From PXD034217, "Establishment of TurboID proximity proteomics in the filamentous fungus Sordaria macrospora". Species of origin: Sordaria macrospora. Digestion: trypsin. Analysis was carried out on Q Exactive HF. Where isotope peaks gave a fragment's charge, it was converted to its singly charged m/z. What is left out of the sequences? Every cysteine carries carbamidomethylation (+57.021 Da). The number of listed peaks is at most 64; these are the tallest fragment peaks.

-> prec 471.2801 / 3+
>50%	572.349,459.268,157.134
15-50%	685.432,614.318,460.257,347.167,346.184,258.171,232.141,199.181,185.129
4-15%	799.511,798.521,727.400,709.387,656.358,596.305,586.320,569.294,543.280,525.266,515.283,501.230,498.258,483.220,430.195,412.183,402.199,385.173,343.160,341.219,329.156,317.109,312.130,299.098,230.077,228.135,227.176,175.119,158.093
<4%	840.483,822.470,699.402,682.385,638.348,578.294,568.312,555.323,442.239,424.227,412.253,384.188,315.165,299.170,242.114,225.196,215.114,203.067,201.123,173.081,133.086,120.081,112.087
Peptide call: ALSDGGLLILLNGR
P(correct): 0.99
Could also be: none close
Modifications: none | From protein: Biotin carboxylase (SMACR_09567, A0A8S8ZG96) | Residues: 649-662 | Observed mass: 1410.818 Da
Ion assignments: 175.119: y1; 232.141: y2; 346.184: y3; 459.268: y4; 572.349: y5; 685.432: y6; 798.521: y7; 185.129: b2; 501.230: b6; 614.318: b7; 727.400: b8; 840.483: b9; 158.093: y1-NH3; 215.114: y2-NH3; 329.156: y3-NH3; 442.239: y4-NH3; 555.323: y5-NH3; 483.220: b6-H2O; 596.305: b7-H2O; 709.387: b8-H2O; 822.470: b9-H2O; 157.134: a2; 586.320: a7; 699.402: a8; 199.181: int LL-CO; 201.123: int LS; 203.067: int SD; 227.176: int LL; 228.135: int LN; 230.077: int DGG; 317.109: int SDGG; 341.219: int LLN; 343.160: int DGGL; 112.087: imm R-NH3